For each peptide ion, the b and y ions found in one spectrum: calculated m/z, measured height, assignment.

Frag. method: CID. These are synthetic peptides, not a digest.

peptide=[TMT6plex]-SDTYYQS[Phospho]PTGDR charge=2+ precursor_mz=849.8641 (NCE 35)
317.202|0.02 = b1
347.167|0.04 = y3
356.637|0.02 = y6++
420.666|0.02 = y7++
432.229|0.36 = b2
448.215|0.04 = y4
533.277|0.08 = b3
545.268|1.00 = y5
583.729|0.01 = y9++
634.253|0.02 = y10++
696.340|0.13 = b4
712.266|0.11 = y6
840.325|0.62 = y7
859.404|0.14 = b5
987.462|0.16 = b6
1003.388|0.08 = y8
1154.460|0.02 = b7
1166.451|0.03 = y9
1251.513|0.02 = b8
1267.499|0.15 = y10
1352.561|0.01 = b9
1382.526|0.03 = y11
1409.582|0.03 = b10
1524.609|0.12 = b11

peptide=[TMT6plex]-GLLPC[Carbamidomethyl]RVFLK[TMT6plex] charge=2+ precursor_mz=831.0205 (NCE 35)
287.192|0.20 = b1
376.276|0.47 = y1
400.276|0.80 = b2
489.360|0.20 = y2
513.360|0.67 = b3
574.844|0.13 = y7++
586.844|0.20 = b8++
631.386|0.20 = y8++
636.428|0.20 = y3
643.386|0.47 = b9++
687.928|0.13 = y9++
735.497|0.20 = y4
770.443|0.13 = b5
926.544|0.07 = b6
1025.613|0.07 = b7
1148.681|1.00 = y7
1172.681|0.13 = b8
1261.765|0.60 = y8
1285.765|0.27 = b9

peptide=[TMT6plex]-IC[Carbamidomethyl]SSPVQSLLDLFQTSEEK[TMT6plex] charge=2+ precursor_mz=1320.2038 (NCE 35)
376.276|0.16 = y1
503.285|0.21 = b2
505.318|0.28 = y2
590.317|0.17 = b3
634.361|0.10 = y3
677.349|0.29 = b4
719.885|0.02 = y10++
721.393|0.21 = y4
774.402|0.17 = b5
776.427|0.05 = y11++
822.441|0.31 = y5
873.470|0.19 = b6
933.507|0.21 = y14++
950.499|0.19 = y6
1001.529|0.29 = b7
1025.549|0.03 = y16++
1088.561|0.17 = b8
1097.568|0.34 = y7
1149.080|0.02 = y18++
1201.645|0.22 = b9
1210.652|1.00 = y8
1325.679|0.12 = y9
1429.756|0.79 = b11
1438.763|0.17 = y10
1542.840|0.12 = b12
1551.847|0.09 = y11
1638.879|0.09 = y12
1689.908|0.10 = b13
1766.937|0.10 = y13
1817.967|0.05 = b14
1866.006|0.07 = y14
1963.059|0.16 = y15

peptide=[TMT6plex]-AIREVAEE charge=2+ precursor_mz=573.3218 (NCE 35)
277.103|0.02 = y2
301.207|0.11 = b1
348.140|0.02 = y3
350.221|0.17 = b4++
399.755|0.14 = b5++
414.291|0.07 = b2
423.222|0.01 = y7++
435.274|0.29 = b6++
447.209|0.02 = y4
499.795|1.00 = b7++
699.435|0.07 = b4
732.352|0.04 = y6
798.503|0.05 = b5
845.436|0.10 = y7
869.541|0.09 = b6
998.583|0.04 = b7

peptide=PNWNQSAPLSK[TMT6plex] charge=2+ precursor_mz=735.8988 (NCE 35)
212.103|0.01 = b2
376.276|0.07 = y1
398.182|0.05 = b3
463.308|0.10 = y2
512.225|0.05 = b4
576.392|0.02 = y3
630.351|0.04 = y9++
640.284|0.10 = b5
673.445|1.00 = y4
687.372|0.01 = y10++
744.482|0.17 = y5
798.353|0.16 = b7
831.514|0.24 = y6
959.572|0.07 = y7
1008.490|0.02 = b9
1073.615|0.07 = y8
1095.522|0.02 = b10
1259.695|0.02 = y9

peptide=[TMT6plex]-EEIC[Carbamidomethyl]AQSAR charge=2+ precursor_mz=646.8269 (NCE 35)
231.127|0.02 = y4++
246.156|0.04 = y2
333.188|0.06 = y3
346.661|0.03 = y6++
359.213|0.33 = b1
403.203|0.02 = y7++
461.247|0.09 = y4
467.724|0.03 = y8++
488.255|0.67 = b2
532.284|0.19 = y5
601.339|1.00 = b3
692.314|0.35 = y6
761.370|0.50 = b4
805.398|0.71 = y7
832.407|0.41 = b5
934.441|0.56 = y8
960.466|0.43 = b6
1047.498|0.24 = b7
1118.535|0.22 = b8